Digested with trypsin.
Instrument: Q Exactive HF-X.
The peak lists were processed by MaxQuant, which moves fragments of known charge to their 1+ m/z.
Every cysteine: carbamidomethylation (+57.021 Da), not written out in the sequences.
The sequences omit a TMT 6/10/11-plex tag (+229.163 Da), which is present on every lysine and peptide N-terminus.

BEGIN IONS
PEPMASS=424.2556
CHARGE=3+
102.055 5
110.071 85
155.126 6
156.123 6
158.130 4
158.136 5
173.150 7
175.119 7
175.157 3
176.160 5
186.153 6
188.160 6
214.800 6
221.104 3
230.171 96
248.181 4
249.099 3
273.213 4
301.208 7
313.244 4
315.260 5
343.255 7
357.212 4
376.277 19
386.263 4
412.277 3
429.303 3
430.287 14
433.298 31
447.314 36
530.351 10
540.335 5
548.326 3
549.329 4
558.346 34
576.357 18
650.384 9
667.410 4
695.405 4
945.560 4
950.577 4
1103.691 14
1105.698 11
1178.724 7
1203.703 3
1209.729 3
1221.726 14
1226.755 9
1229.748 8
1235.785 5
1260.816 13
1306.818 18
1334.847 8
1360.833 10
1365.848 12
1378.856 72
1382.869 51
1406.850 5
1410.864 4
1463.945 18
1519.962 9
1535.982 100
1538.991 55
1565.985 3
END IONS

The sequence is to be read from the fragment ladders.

The 3+ precursor at m/z 424.2556 corresponds to a neutral mass of 1269.745 Da.

The y ions, taken from the C-terminus, build up from water plus a proton (19.018):
y1 376.277: +357.259 = K(+229.16)
y2 447.314: +71.037 = A
y3 576.357: +129.043 = E
How far from the last y ion to MH+? 694.40 = an unresolved gap

Reading the b ions from the N-terminus, with a proton (1.007) as the start:
b1 343.255: +342.248 = L/I with the terminal +229.16
b2 430.287: +87.032 = S
b3 558.346: +128.059 = Q
b4 695.405: +137.059 = H
From the final b ion to the full peptide (MH+, water subtracted): 557.34 = an unresolved gap

The match is the peptide ISQHEAK. Its calculated mass is 1269.745 Da. The steps do not tell L from I, so the letters chosen there are not shown by the ladders.

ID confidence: confident, 99%
Labelled peaks:
| m/z | ion |
|---|---|
| 230.171 | whole tag |
| 110.071 | imm H |
| 447.314 | y2 |
| 558.346 | b3 |
| 376.277 | y1 |
| 576.357 | y3 |
| 430.287 | b2 |
| 530.351 | a3 |
| 343.255 | b1 |
| 102.055 | imm E |
| 540.335 | b3-H2O |
| 315.260 | a1 |
| 695.405 | b4 |
| 667.410 | a4 |
| 357.212 | y4++ |
| 412.277 | b2-H2O |
| 429.303 | y2-H2O |